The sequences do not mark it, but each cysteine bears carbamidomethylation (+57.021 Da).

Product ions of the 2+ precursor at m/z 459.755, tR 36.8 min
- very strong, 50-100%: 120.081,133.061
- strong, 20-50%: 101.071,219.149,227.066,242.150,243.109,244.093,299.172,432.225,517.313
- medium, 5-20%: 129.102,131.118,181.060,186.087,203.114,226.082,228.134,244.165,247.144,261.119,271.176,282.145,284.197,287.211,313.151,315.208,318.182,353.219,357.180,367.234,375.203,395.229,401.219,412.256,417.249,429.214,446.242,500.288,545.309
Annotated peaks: 417.249 [y3 +IER], 545.309 [y4 +Q], 261.119 [b2 +YP], 243.109 [b2-H2O], 101.071 [immonium Q]
Suggested sequence: YPIQIER
Estimated confidence: 90%
Next best: n/a
Chemical formula: C42H67N11O12
Monoisotopic mass: 917.4971 Da
Explained intensity: 14%
Bond coverage: 3 of 6
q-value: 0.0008
Species: Saccharomyces cerevisiae
Precursor neutral mass: 917.495 Da
Stretches of unproven order: Y1-P2, I5-R7

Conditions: The sample was taken from Saccharomyces cerevisiae. Sample details: method: Orbitrap Fusion Lumos, C-terminal FLAG tag dataset. Digestion of the proteins employed trypsin.